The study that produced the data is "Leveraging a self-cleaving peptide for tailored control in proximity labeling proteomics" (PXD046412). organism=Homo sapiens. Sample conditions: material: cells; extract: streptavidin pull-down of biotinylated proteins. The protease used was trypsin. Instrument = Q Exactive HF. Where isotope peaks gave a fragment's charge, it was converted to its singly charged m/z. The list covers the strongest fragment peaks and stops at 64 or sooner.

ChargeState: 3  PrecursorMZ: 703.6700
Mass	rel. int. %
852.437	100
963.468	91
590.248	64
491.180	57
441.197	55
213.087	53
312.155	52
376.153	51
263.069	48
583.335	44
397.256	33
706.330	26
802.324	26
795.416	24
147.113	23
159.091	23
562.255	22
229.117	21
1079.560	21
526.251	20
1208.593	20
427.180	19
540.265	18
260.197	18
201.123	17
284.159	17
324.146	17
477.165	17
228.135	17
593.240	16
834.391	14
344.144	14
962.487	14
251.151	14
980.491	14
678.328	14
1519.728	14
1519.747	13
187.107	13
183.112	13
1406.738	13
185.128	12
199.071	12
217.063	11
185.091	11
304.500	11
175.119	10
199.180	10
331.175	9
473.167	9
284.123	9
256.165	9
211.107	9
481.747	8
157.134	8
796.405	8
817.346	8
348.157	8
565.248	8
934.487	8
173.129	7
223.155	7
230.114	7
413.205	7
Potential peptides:
#1 M(+15.99)DIDVPDVEVQGPDWHLK (confidence 99%)
Calculated monoisotopic mass: 2107.9885 Da | Error: -0.1 ppm | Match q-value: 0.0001 | Protein match: Neuroblast differentiation-associated protein AHNAK (AHNAK, Q09666) | Location: 859-876 | Protein's organism: Homo sapiens | Order taken from the database: M1-D2, P6-D7, P13-D14
Peak identities:
147.11  y1
159.09  immonium W
185.09  int. PD-CO
199.07  b2-CH4SO
201.12  int. DI-CO
213.09  int. PD
223.16  int. HL-CO
228.14  int. VQ
229.12  int. DI
251.15  int. HL
260.20  y2
263.07  b2
312.16  b3-CH4SO
324.15  int. WH
344.14  int. DID
348.16  a3
376.15  b3
397.26  y3
427.18  b4-CH4SO
441.20  int. PDVE
473.17  b4-H2O
481.75  y8-H2O++
491.18  b4
526.25  b5-CH4SO
540.27  int. PDVEV
562.26  a5
583.34  y4
590.25  b5
795.42  y6
802.32  b7
852.44  y7
962.49  y8-H2O
963.47  y8-NH3
980.49  y8
1079.56  y9
1208.59  y10
1519.75  y13